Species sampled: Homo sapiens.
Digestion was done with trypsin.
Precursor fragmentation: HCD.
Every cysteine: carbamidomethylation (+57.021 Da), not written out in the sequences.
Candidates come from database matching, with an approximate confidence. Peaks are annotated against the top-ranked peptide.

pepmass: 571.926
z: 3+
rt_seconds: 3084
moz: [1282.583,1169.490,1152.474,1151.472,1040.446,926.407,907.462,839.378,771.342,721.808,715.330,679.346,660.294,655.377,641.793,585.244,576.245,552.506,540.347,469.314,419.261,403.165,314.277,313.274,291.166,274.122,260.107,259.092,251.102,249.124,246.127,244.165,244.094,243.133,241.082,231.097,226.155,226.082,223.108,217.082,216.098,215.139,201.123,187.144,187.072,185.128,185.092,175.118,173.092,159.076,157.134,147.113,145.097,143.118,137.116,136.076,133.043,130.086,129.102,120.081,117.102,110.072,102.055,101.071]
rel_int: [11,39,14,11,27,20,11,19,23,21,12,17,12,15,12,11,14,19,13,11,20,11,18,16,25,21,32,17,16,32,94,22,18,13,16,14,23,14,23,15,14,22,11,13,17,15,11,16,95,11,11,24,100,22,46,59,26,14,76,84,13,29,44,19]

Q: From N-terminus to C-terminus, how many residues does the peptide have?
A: 15 amino acid residues.

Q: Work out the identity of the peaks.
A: y1 +K 147.113, y3 +GS 291.166, y4 +K 419.261, y6 +ME 679.346, y7 +C 839.378, y8 +S 926.407, y9 +N 1040.446, y10 +E 1169.490, y11 +I 1282.583, y11(2+) 641.793, y12(2+) +C 721.808, y13(2+) +V 771.342, b2 +TA 173.092, y1-H2O 129.102, y1-NH3 130.086, y10-NH3 1152.474, y10-H2O(2+) 576.245, a2 145.097, a3 244.165, internal-CIE 403.165, imm E 102.055, imm C(cam) 133.043

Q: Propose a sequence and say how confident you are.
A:
1. TAVCIENSCMEKGSK, probability 99%

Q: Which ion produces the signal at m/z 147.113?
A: You are looking at y1 at m/z 147.113, which corresponds to the last residue (K), charge 1+.

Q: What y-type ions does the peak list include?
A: y1, y3, y4, y6, y7, y8, y9, y10, y11, y12 and y13.

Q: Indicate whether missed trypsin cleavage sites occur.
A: 1 skipped, after K12.

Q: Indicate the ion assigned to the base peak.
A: At m/z 145.097 the ion is a2, which denotes the first 2 residues (TA), charge 1+, minus CO.